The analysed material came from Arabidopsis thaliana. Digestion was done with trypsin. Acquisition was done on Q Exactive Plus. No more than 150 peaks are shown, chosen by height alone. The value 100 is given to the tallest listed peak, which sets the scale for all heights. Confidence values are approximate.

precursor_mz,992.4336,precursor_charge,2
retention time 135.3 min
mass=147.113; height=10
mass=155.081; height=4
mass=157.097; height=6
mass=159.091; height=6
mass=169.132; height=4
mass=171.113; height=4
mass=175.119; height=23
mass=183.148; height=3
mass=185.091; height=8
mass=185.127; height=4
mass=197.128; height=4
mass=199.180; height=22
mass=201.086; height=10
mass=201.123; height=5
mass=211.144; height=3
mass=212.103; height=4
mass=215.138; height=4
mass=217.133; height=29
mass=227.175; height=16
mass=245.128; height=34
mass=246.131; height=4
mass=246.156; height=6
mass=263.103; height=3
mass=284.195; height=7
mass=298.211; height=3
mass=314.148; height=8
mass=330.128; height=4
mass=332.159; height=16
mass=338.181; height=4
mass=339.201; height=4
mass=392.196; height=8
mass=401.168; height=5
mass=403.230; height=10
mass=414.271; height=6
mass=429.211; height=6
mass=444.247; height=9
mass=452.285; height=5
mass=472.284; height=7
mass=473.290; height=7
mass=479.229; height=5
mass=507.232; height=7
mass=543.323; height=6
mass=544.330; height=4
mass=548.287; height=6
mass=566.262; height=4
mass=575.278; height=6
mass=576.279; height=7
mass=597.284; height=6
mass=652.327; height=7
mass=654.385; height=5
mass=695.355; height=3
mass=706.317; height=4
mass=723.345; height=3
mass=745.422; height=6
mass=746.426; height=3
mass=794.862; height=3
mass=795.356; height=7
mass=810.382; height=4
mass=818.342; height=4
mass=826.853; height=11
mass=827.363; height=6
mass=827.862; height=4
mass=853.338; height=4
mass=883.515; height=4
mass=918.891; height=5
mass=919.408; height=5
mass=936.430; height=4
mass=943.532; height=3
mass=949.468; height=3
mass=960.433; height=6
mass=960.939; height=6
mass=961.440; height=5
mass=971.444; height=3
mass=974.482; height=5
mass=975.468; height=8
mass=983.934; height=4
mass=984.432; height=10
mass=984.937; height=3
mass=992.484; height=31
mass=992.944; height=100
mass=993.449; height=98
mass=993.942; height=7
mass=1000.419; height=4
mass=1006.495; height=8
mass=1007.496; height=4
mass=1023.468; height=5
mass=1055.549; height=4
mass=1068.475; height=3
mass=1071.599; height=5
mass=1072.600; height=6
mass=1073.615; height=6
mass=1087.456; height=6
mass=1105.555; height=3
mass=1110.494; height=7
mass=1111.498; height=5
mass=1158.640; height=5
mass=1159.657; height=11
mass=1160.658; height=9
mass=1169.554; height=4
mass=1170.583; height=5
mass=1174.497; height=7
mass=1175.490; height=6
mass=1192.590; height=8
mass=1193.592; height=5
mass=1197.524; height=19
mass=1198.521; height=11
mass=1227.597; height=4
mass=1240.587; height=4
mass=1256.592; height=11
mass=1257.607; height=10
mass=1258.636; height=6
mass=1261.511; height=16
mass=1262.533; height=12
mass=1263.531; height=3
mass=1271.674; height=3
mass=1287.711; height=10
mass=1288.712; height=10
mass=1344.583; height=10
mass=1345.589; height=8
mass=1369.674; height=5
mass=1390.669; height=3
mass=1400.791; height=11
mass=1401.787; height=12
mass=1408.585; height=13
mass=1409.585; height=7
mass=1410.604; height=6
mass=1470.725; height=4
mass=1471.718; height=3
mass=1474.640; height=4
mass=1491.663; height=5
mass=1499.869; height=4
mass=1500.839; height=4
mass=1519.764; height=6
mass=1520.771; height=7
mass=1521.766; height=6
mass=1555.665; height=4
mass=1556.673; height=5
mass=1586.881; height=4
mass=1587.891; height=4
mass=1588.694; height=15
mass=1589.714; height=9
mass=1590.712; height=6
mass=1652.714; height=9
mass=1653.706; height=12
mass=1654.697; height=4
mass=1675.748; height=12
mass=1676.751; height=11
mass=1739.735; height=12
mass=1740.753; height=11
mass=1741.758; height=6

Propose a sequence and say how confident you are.
FPSPFFSSSFM(ox)MGDLDR
Confidence: 95%
Lower-ranked matches: n/a

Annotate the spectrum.
175.119 -> y1, 217.133 -> a2, 245.128 -> b2, 246.131 -> b2+i, 314.148 -> b3-H2O, 332.159 -> b3, 392.196 -> int. PFF, 401.168 -> int. GDLD, 403.230 -> y3, 429.211 -> b4, 479.229 -> int. SPFF, 548.287 -> a5, 566.262 -> int. PFFSS, 575.278 -> y5, 576.279 -> b5, 695.355 -> a6, 706.317 -> y6, 723.345 -> b6, 794.862 -> y14-CH4SO²⁺, 810.382 -> b7, 818.342 -> y14-NH3²⁺, 826.853 -> y14²⁺, 918.891 -> y16²⁺, 960.433 -> parent-CH4SO²⁺, 960.939 -> parent-CH4SO²⁺+i, 961.440 -> parent-CH4SO²⁺+2i, 984.432 -> b9, 1000.419 -> y8, 1087.456 -> y9, 1174.497 -> y10, 1197.524 -> y11-CH4SO, 1198.521 -> y11-CH4SO+i, 1261.511 -> y11, 1344.583 -> y12-CH4SO, 1345.589 -> b12-CH4SO, 1408.585 -> y12, 1409.585 -> y12+i, 1491.663 -> y13-CH4SO, 1555.665 -> y13, 1556.673 -> y13+i, 1652.714 -> y14, 1653.706 -> y14+i, 1654.697 -> y14+2i, 1675.748 -> y15-CH4SO, 1676.751 -> y15-CH4SO+i, 1739.735 -> y15
Likely co-fragmented peptide: LIGLSVLQSGASSIIAPSLR [z=2] - 227.175 -> b2, 284.195 -> b3, 472.284 -> y4, 543.323 -> y5, 1158.640 -> y12